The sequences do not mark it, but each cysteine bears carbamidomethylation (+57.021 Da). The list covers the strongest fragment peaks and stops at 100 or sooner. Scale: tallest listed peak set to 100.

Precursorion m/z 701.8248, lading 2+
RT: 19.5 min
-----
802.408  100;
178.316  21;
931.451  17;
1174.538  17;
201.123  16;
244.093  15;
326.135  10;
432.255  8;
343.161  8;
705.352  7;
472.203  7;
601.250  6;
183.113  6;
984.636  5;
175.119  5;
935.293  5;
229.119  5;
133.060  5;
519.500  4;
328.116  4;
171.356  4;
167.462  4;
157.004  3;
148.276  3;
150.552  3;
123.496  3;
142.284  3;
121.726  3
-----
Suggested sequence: EVDQEPSGEGVTR
Est. probability: 0.99
Modified residues: none
Calculated mass: 1401.6372 Da
Mass error: -1.5 ppm
Explained intensity: 74%
Bonds covered: 6 of 12
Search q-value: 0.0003
Precursor neutral mass: 1401.635 Da
Explained peaks:
- 175.12: y1
- 201.12: a2
- 229.12: b2
- 244.09: internal DQ
- 326.14: b3-H2O
- 343.16: internal VDQ
- 432.26: y4
- 472.20: b4
- 601.25: b5
- 705.35: y7
- 802.41: y8
- 931.45: y9
- 1174.54: y11

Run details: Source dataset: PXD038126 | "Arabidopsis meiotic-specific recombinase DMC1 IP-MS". The sample originates from Arabidopsis thaliana. Sample details: treatment: anti-FLAG immunoprecipitation. Proteins were proteolysed with trypsin. Fragmentation by HCD; spectra measured on Orbitrap Fusion Lumos.